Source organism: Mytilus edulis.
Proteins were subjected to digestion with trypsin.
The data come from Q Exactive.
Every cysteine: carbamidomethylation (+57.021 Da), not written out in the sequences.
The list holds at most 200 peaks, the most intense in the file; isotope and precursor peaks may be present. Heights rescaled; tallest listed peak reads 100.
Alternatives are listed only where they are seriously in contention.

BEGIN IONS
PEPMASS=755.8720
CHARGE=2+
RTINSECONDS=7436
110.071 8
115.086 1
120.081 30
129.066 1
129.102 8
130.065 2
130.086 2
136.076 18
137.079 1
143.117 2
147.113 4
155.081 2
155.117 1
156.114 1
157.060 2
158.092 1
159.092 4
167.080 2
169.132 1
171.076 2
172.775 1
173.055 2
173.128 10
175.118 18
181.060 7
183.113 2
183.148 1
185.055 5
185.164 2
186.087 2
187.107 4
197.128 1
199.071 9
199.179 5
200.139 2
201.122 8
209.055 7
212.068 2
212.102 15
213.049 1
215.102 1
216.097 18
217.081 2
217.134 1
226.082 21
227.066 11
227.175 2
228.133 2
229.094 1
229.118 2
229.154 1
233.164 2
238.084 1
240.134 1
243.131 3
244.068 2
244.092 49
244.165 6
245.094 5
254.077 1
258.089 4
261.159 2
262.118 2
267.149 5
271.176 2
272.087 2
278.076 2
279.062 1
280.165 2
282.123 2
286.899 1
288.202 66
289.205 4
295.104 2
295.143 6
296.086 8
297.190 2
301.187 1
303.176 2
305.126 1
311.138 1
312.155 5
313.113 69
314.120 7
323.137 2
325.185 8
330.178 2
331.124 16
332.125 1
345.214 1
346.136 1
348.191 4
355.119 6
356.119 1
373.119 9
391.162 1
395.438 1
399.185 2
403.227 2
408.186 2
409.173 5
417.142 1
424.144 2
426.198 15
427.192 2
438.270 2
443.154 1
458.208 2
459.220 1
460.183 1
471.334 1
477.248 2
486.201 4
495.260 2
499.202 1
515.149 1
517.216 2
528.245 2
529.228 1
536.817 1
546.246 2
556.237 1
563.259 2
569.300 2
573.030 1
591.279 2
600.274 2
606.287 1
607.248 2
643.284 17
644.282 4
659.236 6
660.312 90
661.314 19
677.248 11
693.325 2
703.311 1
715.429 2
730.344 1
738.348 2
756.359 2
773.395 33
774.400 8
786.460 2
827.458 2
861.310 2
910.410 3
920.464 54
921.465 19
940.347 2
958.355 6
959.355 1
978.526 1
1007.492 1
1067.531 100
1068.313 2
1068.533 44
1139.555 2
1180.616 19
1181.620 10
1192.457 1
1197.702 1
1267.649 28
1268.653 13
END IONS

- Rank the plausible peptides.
  NESIFFIPCDLR (99%)

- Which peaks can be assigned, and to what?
  y1 at 175.118; y2 at 288.202; y3 at 403.227; y4 at 563.259; y5 at 660.312; y6 at 773.395; y7 at 920.464; y8 at 1067.531; y9 at 1180.616; y10 at 1267.649; b2 at 244.092; b3 at 331.124; b5 at 591.279; b6 at 738.348; y1-NH3 at 158.092; y2-NH3 at 271.176; y5-NH3 at 643.284; b2-H2O at 226.082; b2-NH3 at 227.066; b3-H2O at 313.113; b4-H2O at 426.198; a2 at 216.097; internal-SI-CO at 173.128; internal-SI-H2O at 183.113; internal-ES-H2O at 199.071; internal-SI at 201.122; internal-ES at 217.081; internal-DL at 229.118; internal-IF-CO at 233.164; internal-PC at 258.089; internal-IF at 261.159; internal-FF-CO at 267.149; internal-FF at 295.143; internal-SIF-H2O at 330.178; internal-SIF at 348.191; internal-PCD at 373.119; internal-IPCD at 486.201; internal-SIFF at 495.260; immonium F at 120.081; b2 isotope at 245.094; y2 isotope at 289.205; b3 isotope at 332.125; y5-NH3 isotope at 644.282; y5 isotope at 661.314; y6 isotope at 774.400; y7 isotope at 921.465; y8 isotope at 1068.533; y9 isotope at 1181.620; y10 isotope at 1268.653